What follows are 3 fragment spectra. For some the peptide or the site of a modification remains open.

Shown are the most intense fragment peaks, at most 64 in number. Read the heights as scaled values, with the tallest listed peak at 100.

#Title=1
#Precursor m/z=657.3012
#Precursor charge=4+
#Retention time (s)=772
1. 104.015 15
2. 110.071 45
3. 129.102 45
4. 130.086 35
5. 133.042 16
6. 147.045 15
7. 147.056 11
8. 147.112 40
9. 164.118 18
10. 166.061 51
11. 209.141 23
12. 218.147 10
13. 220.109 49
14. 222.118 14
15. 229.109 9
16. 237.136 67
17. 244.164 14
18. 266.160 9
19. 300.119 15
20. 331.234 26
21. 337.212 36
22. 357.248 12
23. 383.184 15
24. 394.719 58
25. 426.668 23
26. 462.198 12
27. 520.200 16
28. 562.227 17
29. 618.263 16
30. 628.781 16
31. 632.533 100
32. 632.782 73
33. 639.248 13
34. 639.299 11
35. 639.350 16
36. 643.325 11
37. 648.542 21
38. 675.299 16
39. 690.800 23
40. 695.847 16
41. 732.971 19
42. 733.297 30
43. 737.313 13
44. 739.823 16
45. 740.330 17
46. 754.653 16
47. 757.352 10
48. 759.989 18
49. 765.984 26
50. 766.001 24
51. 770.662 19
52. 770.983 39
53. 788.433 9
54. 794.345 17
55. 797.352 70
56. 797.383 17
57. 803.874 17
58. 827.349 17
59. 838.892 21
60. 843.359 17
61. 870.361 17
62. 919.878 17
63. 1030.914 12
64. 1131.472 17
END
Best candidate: none found

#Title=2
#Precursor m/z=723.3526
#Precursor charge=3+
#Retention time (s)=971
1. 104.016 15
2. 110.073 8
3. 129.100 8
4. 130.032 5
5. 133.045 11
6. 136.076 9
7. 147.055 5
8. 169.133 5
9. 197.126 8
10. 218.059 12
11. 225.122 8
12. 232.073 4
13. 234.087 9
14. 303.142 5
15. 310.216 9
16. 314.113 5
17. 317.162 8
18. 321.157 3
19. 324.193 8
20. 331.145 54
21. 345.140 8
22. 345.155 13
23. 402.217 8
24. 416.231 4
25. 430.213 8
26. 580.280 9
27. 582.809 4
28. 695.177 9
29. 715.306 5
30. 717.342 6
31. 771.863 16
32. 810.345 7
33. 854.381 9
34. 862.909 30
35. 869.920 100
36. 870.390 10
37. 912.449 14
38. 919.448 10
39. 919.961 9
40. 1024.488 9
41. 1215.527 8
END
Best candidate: C[Carbamidomethyl]GLVPVLAE[Methyl]NYKTEGESC[Carbamidomethyl]K, probability 0.30
Explained peaks: 810.345 y7+; 1215.527 y10+; 715.306 y12++; 771.863 y13++; 869.920 y15++; 919.448 y16++; 218.059 b2+; 331.145 b3+; 430.213 b4+; 133.045 a1+; 402.217 a4+; 717.342 prec-H2O+++; 310.216 int. LVP; 136.076 imm(Y)

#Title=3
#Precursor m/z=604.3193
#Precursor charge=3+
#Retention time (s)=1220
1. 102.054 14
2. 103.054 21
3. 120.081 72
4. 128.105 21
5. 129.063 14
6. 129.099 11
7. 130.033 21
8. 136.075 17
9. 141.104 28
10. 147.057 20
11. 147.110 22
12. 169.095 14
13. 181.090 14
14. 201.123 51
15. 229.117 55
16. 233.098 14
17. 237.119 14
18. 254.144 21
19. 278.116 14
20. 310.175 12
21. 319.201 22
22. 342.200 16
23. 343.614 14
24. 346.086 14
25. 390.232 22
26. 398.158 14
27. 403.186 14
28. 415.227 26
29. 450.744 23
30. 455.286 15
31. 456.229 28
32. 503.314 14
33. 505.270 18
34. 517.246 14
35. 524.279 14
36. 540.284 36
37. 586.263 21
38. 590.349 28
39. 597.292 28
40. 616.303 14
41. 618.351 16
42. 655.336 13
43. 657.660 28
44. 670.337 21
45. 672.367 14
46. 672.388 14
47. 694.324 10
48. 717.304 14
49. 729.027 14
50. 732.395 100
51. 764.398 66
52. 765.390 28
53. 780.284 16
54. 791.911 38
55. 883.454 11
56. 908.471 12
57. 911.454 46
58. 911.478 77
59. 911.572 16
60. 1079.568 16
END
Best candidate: VELLYNPAFC[Propionamide]SLATAK, probability 0.90
Precursor mass error: +1.4 ppm; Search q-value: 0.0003; Protein: Complement C3 (C3, Q2UVX4)
Explained peaks: 147.110 y1+; 319.201 y3+; 390.232 y4+; 503.314 y5+; 590.349 y6+; 764.398 y7+; 911.454 y8+; 456.229 y8++; 1079.568 y10+; 540.284 y10++; 597.292 y11++; 791.911 y14++; 229.117 b2+; 342.200 b3+; 455.286 b4+; 618.351 b5+; 732.395 b6+; 883.454 b8-NH3+; 201.123 a2+; 169.095 int. PA; 102.054 imm(E); 120.081 imm(F); 136.075 imm(Y)

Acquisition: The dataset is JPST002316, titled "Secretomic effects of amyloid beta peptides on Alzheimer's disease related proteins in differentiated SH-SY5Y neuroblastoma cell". Taxonomy: Homo sapiens. Experimental condition: strain: SH-SY5Y; material: culture medium (secretome); differentiation: retinoic acid and BDNF; dose: 100 µg/mL; medium: DMEM with 10% FBS; method: nanoLC ZenoTOF 7600 DDA. Digestion enzyme: trypsin. Fragmented using HCD.